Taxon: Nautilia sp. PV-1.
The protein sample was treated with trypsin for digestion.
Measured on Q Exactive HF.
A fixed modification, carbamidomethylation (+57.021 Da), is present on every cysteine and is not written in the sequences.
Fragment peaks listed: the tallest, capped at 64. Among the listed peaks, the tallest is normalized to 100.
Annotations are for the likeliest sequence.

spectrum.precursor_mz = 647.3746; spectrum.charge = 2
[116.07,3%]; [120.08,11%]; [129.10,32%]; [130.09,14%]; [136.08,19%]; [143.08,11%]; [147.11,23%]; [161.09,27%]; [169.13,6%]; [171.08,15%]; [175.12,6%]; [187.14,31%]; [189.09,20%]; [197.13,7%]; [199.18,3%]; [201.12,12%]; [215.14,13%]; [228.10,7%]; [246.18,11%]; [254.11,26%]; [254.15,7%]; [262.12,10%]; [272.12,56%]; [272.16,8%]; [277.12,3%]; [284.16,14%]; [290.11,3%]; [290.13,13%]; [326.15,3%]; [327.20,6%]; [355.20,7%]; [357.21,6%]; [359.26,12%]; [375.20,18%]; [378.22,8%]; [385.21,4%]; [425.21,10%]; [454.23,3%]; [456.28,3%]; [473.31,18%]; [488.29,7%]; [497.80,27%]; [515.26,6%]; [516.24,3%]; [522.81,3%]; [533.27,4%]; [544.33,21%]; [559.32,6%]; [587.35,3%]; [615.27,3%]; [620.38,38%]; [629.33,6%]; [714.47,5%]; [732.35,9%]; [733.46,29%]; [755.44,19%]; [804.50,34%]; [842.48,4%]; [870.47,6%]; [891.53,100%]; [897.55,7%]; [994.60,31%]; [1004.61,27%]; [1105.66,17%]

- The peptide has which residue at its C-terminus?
  Lysine, symbol K.

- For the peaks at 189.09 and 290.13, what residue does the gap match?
  The match is threonine (T): gap 101.04, residue mass 101.05.

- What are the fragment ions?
  147.11 y1 | 246.18 y2 | 359.26 y3 | 473.31 y4 | 620.38 y5 | 733.46 y6 | 804.50 y7 | 891.53 y8 | 1004.61 y9 | 1105.66 y10 | 189.09 b2 | 290.13 b3 | 129.10 y1-18 | 130.09 y1-17 | 456.28 y4-17 | 544.33 y10-18^2 | 171.08 b2-18 | 272.12 b3-18 | 385.21 b4-18 | 161.09 a2 | 187.14 internal TL-28 | 197.13 internal TL-18 | 201.12 internal LS | 215.14 internal TL | 254.15 internal LSA-18 | 262.12 internal FN | 272.16 internal LSA | 327.20 internal NLV | 375.20 internal IFN | 488.29 internal IFNL | 120.08 imm F

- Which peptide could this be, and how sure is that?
  TSTLSAIFNLVK
Confidence in the match: 99%
Also possible: none in contention

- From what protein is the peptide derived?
  High affinity branched-chain amino acid ABC transporter, ATP-binding protein (NAMH_0211, B9L7M6, Nautilia profundicola), residues 41 to 52.

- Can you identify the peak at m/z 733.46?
  At m/z 733.46: y6, corresponding to the last 6 residues (IFNLVK), charge 1+.